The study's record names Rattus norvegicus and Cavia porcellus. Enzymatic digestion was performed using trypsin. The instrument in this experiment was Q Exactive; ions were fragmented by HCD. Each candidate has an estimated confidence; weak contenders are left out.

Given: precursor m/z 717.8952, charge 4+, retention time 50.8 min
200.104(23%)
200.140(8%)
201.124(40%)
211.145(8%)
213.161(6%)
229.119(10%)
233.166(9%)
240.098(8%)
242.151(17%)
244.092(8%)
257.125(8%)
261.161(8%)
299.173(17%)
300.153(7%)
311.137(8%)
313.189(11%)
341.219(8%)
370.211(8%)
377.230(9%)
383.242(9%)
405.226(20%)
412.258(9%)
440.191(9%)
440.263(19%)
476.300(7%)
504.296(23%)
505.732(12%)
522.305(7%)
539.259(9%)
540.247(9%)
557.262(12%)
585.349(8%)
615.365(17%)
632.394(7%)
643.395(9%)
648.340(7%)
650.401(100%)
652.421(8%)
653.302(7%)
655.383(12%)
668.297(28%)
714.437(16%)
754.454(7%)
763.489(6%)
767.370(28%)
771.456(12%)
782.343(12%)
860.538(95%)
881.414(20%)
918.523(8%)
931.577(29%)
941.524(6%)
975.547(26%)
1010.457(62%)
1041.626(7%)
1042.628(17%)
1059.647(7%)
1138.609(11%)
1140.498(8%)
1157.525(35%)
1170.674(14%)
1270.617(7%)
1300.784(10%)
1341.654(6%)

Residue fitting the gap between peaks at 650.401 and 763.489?
Gap of 113.088 observed, consistent with residue mass 113.084 for leucine or isoleucine (L/I).

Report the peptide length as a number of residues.
Residue count: 26.

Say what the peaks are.
y6	650.40
y8	860.54
b9	1010.46
a2	201.12
b10	1157.53
y9	931.58
b6	668.30
b7	767.37
internal AQ	200.10
internal PLGHV	504.30
internal PLGH	405.23
b8	881.41
y4	440.26
internal PLPLGH	615.37
internal AQV	299.17
internal LQ	242.15
y11-NH3	1170.67
b9²⁺	505.73
internal LAQ	313.19
y12	1300.78
b2	229.12
b5	540.25
internal LAQV	412.26
internal FL-CO	233.17
internal SSHQ	440.19
y3	383.24
internal LQQ	370.21
internal QQ	257.13
internal FL	261.16
internal PL	211.15
internal NE	244.09
b10-NH3	1140.50
internal QVL	341.22
y10	1059.65
b11	1270.62
b12	1341.65
internal VL	213.16
y7	763.49

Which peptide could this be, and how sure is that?
DLSSHQVNEFLAQVLQQAPLPLGHVK
Probability: 0.99

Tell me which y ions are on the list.
y3, y4, y6, y7, y8, y9, y10 and y12.

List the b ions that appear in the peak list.
b2, b5, b6, b7, b8, b9, b10, b11 and b12.

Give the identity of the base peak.
The m/z 650.401 peak is y6, meaning the last 6 residues (PLGHVK), charge 1+.